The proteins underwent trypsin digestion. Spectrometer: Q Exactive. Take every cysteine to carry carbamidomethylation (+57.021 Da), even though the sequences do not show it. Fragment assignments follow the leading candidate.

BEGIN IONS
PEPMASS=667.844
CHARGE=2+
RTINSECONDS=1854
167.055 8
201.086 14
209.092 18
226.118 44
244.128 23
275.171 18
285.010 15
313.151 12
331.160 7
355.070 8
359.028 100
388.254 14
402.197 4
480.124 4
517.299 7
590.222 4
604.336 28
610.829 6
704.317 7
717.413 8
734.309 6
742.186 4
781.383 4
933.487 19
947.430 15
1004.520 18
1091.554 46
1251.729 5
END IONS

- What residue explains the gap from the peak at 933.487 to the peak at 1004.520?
  It works out to 71.033, which fits alanine (A) (residue mass 71.037).

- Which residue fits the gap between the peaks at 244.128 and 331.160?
  The difference is 87.032, which corresponds to serine (S), residue mass 87.032.

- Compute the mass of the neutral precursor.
  Using (m/z − 1.00728) × 2, the mass is 1333.673 Da.

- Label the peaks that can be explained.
  275.171: y2 +QK | 388.254: y3 +I | 517.299: y4 +E | 717.413: y6 +IS | 933.487: y8 +SE | 1004.520: y9 +A | 1091.554: y10 +S | 244.128: b2 +DK | 331.160: b3 +S | 402.197: b4 +A | 947.430: b9 | 226.118: b2-H2O | 313.151: b3-H2O

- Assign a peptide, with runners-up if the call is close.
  {"DKSASEISEIQK": "confident"}

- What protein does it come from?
  Leucine-rich repeat-containing protein DDB_G0290503 isoform X1 (LOC106569441, A0ABM3CUI0), residues 2014 to 2025.

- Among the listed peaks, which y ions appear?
  y2, y3, y4, y6, y8, y9 and y10.

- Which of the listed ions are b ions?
  b2, b3, b4 and b9.